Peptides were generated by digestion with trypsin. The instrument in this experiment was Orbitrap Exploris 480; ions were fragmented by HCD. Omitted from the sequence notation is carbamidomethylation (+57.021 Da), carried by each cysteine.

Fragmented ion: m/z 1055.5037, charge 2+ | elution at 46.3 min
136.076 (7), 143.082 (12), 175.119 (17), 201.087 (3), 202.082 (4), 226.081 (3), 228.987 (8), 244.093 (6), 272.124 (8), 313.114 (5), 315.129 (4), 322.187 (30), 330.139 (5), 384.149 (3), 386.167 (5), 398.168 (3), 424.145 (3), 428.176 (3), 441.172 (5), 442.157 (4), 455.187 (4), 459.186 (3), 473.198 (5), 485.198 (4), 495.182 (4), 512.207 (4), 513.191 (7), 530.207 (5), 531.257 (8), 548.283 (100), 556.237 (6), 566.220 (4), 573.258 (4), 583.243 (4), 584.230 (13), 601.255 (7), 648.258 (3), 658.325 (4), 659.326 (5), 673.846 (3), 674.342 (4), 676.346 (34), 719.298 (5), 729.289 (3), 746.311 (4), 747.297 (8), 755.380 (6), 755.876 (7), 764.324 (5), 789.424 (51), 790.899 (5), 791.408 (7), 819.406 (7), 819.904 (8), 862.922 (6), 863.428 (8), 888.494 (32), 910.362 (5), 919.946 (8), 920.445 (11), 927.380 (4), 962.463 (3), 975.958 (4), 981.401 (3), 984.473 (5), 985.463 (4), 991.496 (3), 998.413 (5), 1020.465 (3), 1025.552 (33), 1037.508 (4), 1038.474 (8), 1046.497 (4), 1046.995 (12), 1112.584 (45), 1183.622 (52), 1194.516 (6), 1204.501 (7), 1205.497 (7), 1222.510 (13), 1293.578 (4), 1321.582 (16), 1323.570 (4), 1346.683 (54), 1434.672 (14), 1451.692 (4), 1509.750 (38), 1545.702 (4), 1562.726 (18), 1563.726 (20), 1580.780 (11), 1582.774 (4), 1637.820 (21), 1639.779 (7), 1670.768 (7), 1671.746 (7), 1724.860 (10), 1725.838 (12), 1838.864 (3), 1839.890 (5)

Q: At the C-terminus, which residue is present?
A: R, arginine.

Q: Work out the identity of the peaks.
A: y1 +R 175.119, y2 +F 322.187, y4 +PE 548.283, y5 +Q 676.346, y6 +L 789.424, y7 +V 888.494, y8 +H 1025.552, y9 +S 1112.584, y10 +A 1183.622, y11 +Y 1346.683, y11++ 673.846, y12 +Y 1509.750, y12++ 755.380, y13 +A 1580.780, y13++ 790.899, y14 +G 1637.820, y14++ 819.406, y15++ +S 862.922, y16 +N 1838.864, y16++ 919.946, y17++ +E 984.473, b2 +AA 143.082, b3 +E 272.124, b4 +N 386.167, b5 +S 473.198, b7 +GA 601.255, b8 +Y 764.324, b9 +Y 927.380, b10 +A 998.413, b12 +SH 1222.510, b13 +V 1321.582, b14 +L 1434.672, b15 +Q 1562.726, y4-NH3 531.257, y5-H2O 658.325, y17-NH3++ 975.958, b5-H2O 455.187, b6-H2O 512.207, b6-NH3 513.191, b7-H2O 583.243, b7-NH3 584.230, b8-H2O 746.311, b8-NH3 747.297, b9-NH3 910.362, b10-NH3 981.401, b12-H2O 1204.501, b12-NH3 1205.497, b15-NH3 1545.702, a12 1194.516, prec-H2O++ 1046.497, prec-NH3++ 1046.995, int(AE) 201.087, int(NS) 202.082, int(EN-H2O) 226.081, int(EN) 244.093, int(AEN) 315.129, int(NSGA) 330.139, int(AYY) 398.168, immonium Y 136.076, y11++ 13C 674.342, y12++ 13C 755.876, y13++ 13C 791.408, y14++ 13C 819.904, y15++ 13C 863.428, y16++ 13C 920.445, b15 13C 1563.726

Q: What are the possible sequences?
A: AAENSGAYYASHVLQPEFR
Match confidence: 99%
Runners-up: nothing close

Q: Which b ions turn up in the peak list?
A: b2, b3, b4, b5, b7, b8, b9, b10, b12, b13, b14 and b15.